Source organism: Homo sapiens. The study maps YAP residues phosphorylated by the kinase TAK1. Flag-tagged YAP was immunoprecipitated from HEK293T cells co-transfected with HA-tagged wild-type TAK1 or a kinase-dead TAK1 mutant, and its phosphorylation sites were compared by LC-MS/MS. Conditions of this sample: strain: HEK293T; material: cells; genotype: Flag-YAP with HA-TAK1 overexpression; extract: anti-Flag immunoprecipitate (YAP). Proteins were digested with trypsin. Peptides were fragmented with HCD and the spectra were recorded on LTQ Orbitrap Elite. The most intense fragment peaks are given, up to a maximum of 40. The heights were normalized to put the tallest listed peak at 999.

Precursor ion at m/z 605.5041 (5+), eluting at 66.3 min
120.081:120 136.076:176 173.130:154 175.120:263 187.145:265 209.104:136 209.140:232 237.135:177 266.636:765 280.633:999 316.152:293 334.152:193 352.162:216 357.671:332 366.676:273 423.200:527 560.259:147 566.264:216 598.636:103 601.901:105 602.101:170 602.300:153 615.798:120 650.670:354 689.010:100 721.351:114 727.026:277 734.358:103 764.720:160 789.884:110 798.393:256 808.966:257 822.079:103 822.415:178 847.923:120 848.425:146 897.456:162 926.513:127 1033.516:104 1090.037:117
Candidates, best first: unassigned